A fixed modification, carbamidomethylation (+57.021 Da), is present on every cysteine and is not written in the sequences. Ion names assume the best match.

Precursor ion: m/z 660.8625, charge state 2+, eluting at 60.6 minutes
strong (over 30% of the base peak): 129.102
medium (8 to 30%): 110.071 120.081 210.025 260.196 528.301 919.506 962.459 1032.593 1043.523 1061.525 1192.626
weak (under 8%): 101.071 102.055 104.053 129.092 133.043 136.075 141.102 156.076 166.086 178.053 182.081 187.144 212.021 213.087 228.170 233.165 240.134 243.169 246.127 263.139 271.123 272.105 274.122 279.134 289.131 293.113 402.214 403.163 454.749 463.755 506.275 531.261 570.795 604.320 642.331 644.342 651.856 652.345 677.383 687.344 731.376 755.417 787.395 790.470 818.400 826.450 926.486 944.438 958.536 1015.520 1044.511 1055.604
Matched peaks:
102.06  E immonium
133.04  C(cam) immonium
243.17  y2-17
260.20  y2
271.12  b2-18
272.11  b2-17
289.13  b2
402.21  b3
403.16  internal CIE
531.26  b4
644.34  b5
651.86  prec-18^2+
652.35  prec-17^2+
677.38  y7
731.38  b6
790.47  y8
818.40  b7
919.51  y9
944.44  b9-18
962.46  b9
1032.59  y10
1043.52  b10-18
1044.51  b10-17
1061.53  b10
1192.63  y11
Proposed sequence: KCIELSSGSVKL (prob. 0.99)
Formula: C56H101N15O19S | Calculated monoisotopic mass: 1319.7119 Da | Error: -1.1 ppm | Bond coverage: 9 of 11 | Taxon: Homo sapiens | Precursor neutral mass: 1319.710 Da

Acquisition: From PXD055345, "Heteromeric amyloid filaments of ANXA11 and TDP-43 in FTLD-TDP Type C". The analysed material came from Homo sapiens. Conditions of this sample: material: prefrontal cortex, sarkosyl-insoluble filament extract; clinical group: FTLD-TDP type C; extract: sarkosyl-insoluble, chymotrypsin digest; fraction: 4. Enzyme used for proteolysis: chymotrypsin. The mass spectrometer used was Q Exactive Plus, with HCD as the fragmentation method.